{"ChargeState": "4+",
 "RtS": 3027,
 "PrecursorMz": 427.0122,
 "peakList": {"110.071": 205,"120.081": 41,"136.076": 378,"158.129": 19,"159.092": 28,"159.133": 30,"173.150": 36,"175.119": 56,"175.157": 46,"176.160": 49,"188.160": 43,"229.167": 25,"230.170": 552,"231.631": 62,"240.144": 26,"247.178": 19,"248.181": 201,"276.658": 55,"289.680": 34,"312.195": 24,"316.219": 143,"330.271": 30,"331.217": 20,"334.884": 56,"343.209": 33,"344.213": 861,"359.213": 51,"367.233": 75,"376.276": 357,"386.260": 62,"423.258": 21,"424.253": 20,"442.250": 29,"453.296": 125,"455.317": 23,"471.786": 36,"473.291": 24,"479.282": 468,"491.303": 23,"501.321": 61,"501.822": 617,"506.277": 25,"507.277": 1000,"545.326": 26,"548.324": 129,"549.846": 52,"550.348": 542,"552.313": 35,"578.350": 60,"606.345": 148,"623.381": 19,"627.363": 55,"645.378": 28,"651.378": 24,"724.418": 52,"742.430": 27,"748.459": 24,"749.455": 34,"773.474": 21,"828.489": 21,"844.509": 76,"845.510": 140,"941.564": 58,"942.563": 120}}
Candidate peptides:
  [TMT6plex]-NYVPPK[TMT6plex]GDK[TMT6plex] (firm)
Modified residues: a TMT 6/10/11-plex tag on the N-terminus, a TMT 6/10/11-plex tag on K6 and a TMT 6/10/11-plex tag on K9
Precursor error: +1.1 ppm
Explained intensity: 73%
Cleavages seen: 8 of 8
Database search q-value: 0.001
Protein: High mobility group protein B2 (HMGB2, P26583)
Protein positions: 77-85
Measured neutral mass: 1704.020 Da
Order taken from the database: none
Assigned peaks:
| m/z | ion |
|---|---|
| 136.08 | Y immonium |
| 230.17 | tag ion |
| 316.22 | a1 |
| 334.88 | y5^3 |
| 344.21 | b1 |
| 367.23 | y6^3 |
| 376.28 | y1 |
| 453.30 | y4^2 |
| 455.32 | internal PK[TMT6plex] |
| 473.29 | y2-H2O |
| 479.28 | a2 |
| 491.30 | y2 |
| 501.82 | y5^2 |
| 507.28 | b2 |
| 548.32 | y3 |
| 550.35 | y6^2 |
| 578.35 | a3 |
| 606.35 | b3 |
| 627.36 | internal PK[TMT6plex]GD |
| 724.42 | internal PPK[TMT6plex]GD |

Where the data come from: The biological source of the sample is Homo sapiens. Experimental condition: strain: HUDEP2; material: cells; mixed conditions: wild type and HBB knockout. Digestion enzyme: trypsin. Instrument: LTQ Orbitrap; fragmentation: HCD.